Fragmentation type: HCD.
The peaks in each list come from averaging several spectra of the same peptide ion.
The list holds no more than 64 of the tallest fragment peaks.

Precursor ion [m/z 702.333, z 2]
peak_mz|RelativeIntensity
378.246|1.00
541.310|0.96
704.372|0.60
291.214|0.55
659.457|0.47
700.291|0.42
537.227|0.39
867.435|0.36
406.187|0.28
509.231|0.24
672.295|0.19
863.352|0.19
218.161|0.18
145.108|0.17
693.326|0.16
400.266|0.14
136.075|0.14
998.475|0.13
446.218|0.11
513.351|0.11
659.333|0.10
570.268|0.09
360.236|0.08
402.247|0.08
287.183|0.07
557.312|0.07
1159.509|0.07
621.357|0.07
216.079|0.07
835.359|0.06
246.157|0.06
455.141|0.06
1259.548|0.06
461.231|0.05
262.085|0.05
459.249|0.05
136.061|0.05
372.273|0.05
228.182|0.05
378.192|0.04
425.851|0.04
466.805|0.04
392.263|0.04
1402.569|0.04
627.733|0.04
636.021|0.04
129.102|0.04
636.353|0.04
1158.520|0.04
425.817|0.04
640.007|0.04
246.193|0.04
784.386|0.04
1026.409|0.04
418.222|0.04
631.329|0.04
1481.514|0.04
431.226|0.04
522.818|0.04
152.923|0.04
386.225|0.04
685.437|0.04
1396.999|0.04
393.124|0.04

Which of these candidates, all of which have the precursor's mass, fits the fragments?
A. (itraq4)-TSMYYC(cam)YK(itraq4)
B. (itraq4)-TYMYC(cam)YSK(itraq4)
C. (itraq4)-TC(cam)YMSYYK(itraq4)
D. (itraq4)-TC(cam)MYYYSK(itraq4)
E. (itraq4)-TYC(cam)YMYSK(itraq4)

Select D ((itraq4)-TC(cam)MYYYSK(itraq4)). Count of matched b and y ions: 3 for A, 7 for B, 8 for C, 12 for D and 8 for E.

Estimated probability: 99%
Marked peaks: {"136.075": "imm(Y)", "145.108": "cleaved tag", "218.161": "a1", "246.157": "b1", "291.214": "y1", "360.236": "y2-H2O", "378.192": "a2", "378.246": "y2", "406.187": "b2", "455.141": "int C(cam)MY", "509.231": "a3", "537.227": "b3", "541.310": "y3", "672.295": "a4", "693.326": "precursor-H2O++", "700.291": "b4", "704.372": "y4", "835.359": "a5", "863.352": "b5", "867.435": "y5", "998.475": "y6", "1026.409": "b6"}